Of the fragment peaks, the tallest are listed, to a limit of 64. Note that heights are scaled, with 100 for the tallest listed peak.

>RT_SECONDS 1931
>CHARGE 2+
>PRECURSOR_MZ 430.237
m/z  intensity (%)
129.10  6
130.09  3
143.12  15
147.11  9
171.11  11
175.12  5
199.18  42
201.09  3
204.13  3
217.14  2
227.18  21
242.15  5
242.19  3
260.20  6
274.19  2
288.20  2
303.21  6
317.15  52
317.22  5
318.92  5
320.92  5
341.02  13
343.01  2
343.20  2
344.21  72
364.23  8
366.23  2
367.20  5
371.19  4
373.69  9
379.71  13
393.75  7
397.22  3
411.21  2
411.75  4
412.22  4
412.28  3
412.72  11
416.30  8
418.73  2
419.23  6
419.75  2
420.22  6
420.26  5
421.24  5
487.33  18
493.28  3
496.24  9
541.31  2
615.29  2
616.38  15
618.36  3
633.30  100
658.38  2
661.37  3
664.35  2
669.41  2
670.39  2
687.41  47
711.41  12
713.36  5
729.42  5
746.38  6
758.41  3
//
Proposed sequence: LLEHYGK
Probability correct: 40%
Could also be: LIEHYGK 40%; something unlisted 20%
The I/L forms fit the peaks equally well.
Marked peaks under the best match: 147.11 y1, 204.13 y2, 367.20 y3, 633.30 y5, 317.15 y5^2, 746.38 y6, 373.69 y6^2, 227.18 b2, 493.28 b4, 713.36 b6, 129.10 y1-H2O, 130.09 y1-NH3, 615.29 y5-H2O, 199.18 a2

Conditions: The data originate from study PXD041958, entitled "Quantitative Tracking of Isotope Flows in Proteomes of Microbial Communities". Experimental condition: organism: acid mine drainage microbial community; material: biofilm; time: time point 0; setting: laboratory bioreactor, 40 °C, aerobic. Proteins were proteolysed with trypsin. Note that the data were acquired on LTQ Orbitrap Velos with CID fragmentation.